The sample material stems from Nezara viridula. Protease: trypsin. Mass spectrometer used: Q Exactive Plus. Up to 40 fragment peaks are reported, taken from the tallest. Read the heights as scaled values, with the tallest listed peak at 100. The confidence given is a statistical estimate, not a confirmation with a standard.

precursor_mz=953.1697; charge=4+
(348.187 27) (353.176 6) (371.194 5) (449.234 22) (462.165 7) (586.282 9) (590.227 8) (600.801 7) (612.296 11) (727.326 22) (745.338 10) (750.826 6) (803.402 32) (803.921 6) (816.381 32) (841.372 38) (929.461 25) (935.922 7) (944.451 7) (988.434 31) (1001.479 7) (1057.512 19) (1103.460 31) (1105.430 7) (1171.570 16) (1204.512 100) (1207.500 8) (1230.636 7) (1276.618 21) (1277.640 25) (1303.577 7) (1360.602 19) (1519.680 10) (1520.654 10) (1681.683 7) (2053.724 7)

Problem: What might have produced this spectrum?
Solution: AISDDKDAIQNMSEIQAGLEC[Carbamidomethyl]C[Carbamidomethyl]GVTDFNDYTSNK (high, 99%)

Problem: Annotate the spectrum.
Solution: 348.187 y3; 371.194 internal EIQ; 449.234 y4; 462.165 internal NMSE; 586.282 b11^2; 612.296 y5; 727.326 y6; 745.338 b7; 750.826 b14-H2O^2; 816.381 b8; 841.372 y7; 929.461 b9; 935.922 b18-NH3^2; 944.451 b18^2; 988.434 y8; 1057.512 b10; 1103.460 y9; 1171.570 b11; 1204.512 y10; 1303.577 y11; 1360.602 y12; 1520.654 y13

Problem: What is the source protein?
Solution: Tetraspanin (NEZAVI_LOCUS13858, A0A9P0HQ19), residues 124 to 157.

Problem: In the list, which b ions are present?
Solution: b7, b8, b9, b10, b11 and b18.